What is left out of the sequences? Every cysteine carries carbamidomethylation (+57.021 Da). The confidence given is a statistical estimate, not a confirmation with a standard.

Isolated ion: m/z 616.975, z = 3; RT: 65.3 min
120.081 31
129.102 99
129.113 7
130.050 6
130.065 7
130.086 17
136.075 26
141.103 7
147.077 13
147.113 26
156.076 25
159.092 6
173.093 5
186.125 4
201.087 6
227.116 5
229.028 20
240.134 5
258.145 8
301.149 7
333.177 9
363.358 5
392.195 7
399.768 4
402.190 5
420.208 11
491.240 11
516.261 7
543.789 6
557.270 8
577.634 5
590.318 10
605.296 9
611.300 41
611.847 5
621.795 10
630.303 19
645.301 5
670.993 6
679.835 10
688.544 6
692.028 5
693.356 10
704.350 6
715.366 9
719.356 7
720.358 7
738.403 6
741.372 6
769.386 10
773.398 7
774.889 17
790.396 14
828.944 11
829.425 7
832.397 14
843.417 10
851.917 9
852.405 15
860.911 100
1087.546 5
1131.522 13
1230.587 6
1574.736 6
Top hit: KGDYYRYLAEVASGEK [near certain, 99%]
Theoretical neutral mass: 1847.9054 Da
Explained intensity: 65%
Cleavages seen: 12 of 15
Protein: 14-3-3 protein eta (YWHAH, Q04917)
Protein's organism: Homo sapiens
Observed mass: 1847.903 Da
Stretches of unproven order: Y5-R6, Y7-L8, G14-E15
Peak assignments: 129.102 y1-H2O+, 129.113 Imm-R, 130.086 y1-NH3+, 136.075 Imm-Y, 147.113 y1+, 173.093 internal AE-CO, 186.125 b2+, 201.087 internal AE, 258.145 y2-H2O+, 301.149 b3+, 333.177 y3+, 392.195 b6++, 420.208 y4+, 491.240 y5+, 557.270 b9-NH3++, 590.318 y6+, 611.300 parent-NH3+++, 621.795 b10-NH3++, 630.303 b10++, 679.835 b11++, 693.356 y12++, 715.366 b12++, 719.356 y7+, 774.889 y13++, 790.396 y8+, 832.397 y14++, 851.917 b15++, 852.405 y15-NH3++, 860.911 y15++

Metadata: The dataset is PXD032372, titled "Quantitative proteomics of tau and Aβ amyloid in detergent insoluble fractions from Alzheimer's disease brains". The sample analysed here came from Homo sapiens. Conditions of this sample: material: frontal cortex; clinical group: Alzheimer's disease. The protease here was Lys-N. MS2 spectra: HCD, acquired on Orbitrap Eclipse.